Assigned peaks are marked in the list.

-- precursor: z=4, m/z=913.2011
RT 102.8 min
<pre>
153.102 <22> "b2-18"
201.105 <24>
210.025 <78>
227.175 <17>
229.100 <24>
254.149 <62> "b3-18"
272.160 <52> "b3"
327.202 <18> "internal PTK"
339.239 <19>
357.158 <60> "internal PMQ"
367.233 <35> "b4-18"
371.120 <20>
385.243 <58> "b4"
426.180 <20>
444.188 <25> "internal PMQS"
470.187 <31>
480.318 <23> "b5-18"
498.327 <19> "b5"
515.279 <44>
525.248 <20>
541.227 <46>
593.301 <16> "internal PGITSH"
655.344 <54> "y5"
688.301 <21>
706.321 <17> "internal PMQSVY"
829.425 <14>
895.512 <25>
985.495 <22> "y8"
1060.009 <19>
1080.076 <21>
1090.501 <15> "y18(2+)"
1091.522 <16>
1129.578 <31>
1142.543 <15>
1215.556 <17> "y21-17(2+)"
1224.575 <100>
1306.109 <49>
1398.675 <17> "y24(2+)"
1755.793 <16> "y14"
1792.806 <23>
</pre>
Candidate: IGTLLPMQSVYPGITSHVHVQMC(+57.02)DKSDPTKYF
How sure: very likely
Chemical formula: C163H253N41O48S3
Precursor error: -0.7 ppm
Backbone bonds with an ion: 8 of 31
Source protein: Leukocyte cell-derived chemotaxin-2 isoform X1 (LOC106604583, A0A1S3RSY3)
Position in protein: 168-199
Species: Salmo salar
Residues the ladder does not order: I1-T3, P6-Q8, S9-I14, T15-V18, H19-D24, K25-D27, P28-F32

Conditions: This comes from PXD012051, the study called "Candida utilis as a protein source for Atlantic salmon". Species of origin: Salmo salar. Conditions of this sample: material: blood plasma. Enzymatic digestion was performed using trypsin. The data come from Q Exactive.